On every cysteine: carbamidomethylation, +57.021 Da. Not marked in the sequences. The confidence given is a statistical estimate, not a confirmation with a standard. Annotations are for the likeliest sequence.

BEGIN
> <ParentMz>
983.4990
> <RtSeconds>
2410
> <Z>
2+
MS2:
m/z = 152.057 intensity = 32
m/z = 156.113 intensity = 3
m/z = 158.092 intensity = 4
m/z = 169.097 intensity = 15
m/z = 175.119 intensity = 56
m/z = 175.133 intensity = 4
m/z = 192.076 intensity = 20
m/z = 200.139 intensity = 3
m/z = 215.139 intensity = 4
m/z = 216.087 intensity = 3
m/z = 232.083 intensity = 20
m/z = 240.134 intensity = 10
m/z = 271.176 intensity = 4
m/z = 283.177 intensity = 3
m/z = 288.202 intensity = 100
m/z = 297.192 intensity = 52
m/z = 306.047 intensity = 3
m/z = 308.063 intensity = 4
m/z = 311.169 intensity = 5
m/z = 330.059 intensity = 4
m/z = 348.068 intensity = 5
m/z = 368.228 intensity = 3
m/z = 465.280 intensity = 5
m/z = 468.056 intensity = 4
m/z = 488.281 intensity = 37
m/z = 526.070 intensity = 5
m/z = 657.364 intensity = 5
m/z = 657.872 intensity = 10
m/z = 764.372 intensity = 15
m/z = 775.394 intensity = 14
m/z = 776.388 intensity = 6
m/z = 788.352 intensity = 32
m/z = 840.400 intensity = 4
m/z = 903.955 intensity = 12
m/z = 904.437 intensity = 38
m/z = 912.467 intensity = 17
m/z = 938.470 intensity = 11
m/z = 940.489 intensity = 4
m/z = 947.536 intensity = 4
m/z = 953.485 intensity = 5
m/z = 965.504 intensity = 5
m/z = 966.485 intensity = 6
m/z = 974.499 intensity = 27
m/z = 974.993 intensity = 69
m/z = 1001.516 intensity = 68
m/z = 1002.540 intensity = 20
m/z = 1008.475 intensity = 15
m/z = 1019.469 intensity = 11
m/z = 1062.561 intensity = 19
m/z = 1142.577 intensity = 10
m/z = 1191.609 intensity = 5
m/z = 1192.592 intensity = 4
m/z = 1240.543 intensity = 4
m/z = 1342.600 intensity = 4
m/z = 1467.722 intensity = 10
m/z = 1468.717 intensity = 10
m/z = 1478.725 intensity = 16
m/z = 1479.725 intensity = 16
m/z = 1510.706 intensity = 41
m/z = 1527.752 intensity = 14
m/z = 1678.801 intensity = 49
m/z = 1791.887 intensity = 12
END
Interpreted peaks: y1 +R = 175.119; y2 +I = 288.202; y4 +AE = 488.281; y7 +ASE = 775.394; y8 +E = 904.437; y9 +D = 1019.469; y14 = 1527.752; y14++ = 764.372; y17++ +PAK = 912.467; b3 +AAP = 240.134; b4 +A = 311.169; b10 = 947.536; b11 +D = 1062.561; b12 +E = 1191.609; b15 +ASE = 1478.725; b17 +AE = 1678.801; b18 +I = 1791.887; y1-NH3 = 158.092; y2-NH3 = 271.176; y14-NH3 = 1510.706; y17-NH3++ = 903.955; a4 = 283.177; parent-H2O++ = 974.499; parent-NH3++ = 974.993; internal AP = 169.097; internal AK = 200.139; internal PAK = 297.192; internal APAK = 368.228; internal PAKPA = 465.280; b15 isotope = 1479.725
Match: AAPAKPAPSRDEASEAEIR - 99%
Mods: none | Elemental formula: C82H136N26O30 | Explained intensity: 66% | Bond coverage: 10 of 18 | Taxon: Ruegeria pomeroyi | Residues whose order the peaks leave open: P6-R10, A13-E15, A16-E17

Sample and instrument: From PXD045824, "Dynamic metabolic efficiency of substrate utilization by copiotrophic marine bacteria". The study's record names Alteromonas macleodii and Ruegeria pomeroyi DSS-3. Protease: trypsin. These spectra were measured on Orbitrap Fusion.